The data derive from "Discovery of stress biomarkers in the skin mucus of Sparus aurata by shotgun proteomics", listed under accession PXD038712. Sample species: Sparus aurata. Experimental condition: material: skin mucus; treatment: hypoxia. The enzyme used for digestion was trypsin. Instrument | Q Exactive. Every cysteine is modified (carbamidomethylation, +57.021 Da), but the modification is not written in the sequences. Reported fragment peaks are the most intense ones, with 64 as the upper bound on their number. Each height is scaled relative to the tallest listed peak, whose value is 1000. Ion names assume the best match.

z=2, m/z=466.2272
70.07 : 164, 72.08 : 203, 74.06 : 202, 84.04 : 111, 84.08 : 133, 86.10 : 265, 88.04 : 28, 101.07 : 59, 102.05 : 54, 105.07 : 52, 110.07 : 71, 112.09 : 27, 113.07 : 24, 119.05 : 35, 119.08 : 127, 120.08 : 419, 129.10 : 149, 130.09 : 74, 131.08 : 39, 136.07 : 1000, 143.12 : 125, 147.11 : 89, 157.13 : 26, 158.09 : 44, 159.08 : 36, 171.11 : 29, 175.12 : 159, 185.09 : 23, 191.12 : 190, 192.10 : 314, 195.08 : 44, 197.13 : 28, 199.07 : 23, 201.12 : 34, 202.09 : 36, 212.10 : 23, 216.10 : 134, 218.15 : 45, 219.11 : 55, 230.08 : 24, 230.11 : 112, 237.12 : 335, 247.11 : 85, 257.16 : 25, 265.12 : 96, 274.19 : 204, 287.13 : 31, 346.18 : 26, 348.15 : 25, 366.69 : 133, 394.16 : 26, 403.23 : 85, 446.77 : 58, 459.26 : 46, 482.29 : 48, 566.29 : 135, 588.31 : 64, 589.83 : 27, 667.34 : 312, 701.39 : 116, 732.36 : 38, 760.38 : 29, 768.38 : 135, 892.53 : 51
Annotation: y1 +R at 175.12, y2 +V at 274.19, y3 +E at 403.23, y4 +Y at 566.29, y5 +T at 667.34, y6 +T at 768.38, b2 +YT at 265.12, y1-NH3 at 158.09, y2-NH3 at 257.16, b2-H2O at 247.11, b3-H2O at 348.15, a2 at 237.12, int. TYE at 394.16, immonium V at 72.08, immonium T at 74.06, immonium E-H2O at 84.04, immonium E at 102.05, immonium R-NH3 at 112.09, immonium Y at 136.07
Best candidate: YTTYEVR (fairly confident)
Mods: none
Chemical formula: C42H62N10O14
Matched intensity: 47%
Backbone bonds with an ion: 6 of 6